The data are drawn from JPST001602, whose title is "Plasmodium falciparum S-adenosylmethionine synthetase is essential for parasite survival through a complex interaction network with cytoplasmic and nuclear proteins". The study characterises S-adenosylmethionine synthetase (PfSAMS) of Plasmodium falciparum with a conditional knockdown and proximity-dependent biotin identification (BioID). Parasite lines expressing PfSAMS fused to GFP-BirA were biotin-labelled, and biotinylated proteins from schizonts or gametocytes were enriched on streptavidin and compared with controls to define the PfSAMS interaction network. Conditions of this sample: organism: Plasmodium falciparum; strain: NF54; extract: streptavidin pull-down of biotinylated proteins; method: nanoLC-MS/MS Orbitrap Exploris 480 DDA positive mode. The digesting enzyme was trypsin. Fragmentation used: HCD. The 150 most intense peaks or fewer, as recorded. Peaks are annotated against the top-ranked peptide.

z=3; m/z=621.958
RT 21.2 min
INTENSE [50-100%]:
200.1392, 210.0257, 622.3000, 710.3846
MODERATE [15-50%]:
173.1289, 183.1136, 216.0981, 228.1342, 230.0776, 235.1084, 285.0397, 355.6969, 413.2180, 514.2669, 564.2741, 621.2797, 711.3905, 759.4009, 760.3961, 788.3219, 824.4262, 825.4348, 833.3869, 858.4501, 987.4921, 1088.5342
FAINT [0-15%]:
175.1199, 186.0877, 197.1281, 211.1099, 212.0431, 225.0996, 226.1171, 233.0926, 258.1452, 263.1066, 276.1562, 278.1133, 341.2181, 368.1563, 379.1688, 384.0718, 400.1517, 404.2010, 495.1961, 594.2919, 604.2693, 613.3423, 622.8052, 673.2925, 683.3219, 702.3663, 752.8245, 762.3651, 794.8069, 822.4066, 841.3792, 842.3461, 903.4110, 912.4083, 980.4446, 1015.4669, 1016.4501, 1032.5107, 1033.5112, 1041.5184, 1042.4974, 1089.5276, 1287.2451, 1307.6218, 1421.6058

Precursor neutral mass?
The m/z less the proton mass (1.00728), all multiplied by 3, is 1862.852 Da.

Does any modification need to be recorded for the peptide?
Negative.

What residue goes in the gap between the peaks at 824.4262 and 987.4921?
Observed difference: 163.0659. Matching residue: tyrosine (Y). Residue mass: 163.0633.

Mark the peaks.
| m/z | ion |
|---|---|
| 200.1392 | a2 |
| 211.1099 | b2-NH3 |
| 228.1342 | b2 |
| 258.1452 | y2-H2O |
| 276.1562 | y2 |
| 355.6969 | y6++ |
| 368.1563 | int. THE |
| 404.2010 | y7-NH3++ |
| 413.2180 | y3 |
| 514.2669 | y4 |
| 613.3423 | y5 |
| 710.3846 | y6 |
| 711.3905 | y6 M+1 |
| 824.4262 | y7 |
| 825.4348 | y7 M+1 |
| 987.4921 | y8 |
| 1088.5342 | y9 |

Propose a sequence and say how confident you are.
#1 INTNDSMTYNPVTHEK | very high

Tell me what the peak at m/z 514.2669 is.
The peak at m/z 514.2669 comes from y4, that is, the last 4 residues (THEK), charge 1+.

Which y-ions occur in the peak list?
y2, y3, y4, y5, y6, y7, y8 and y9.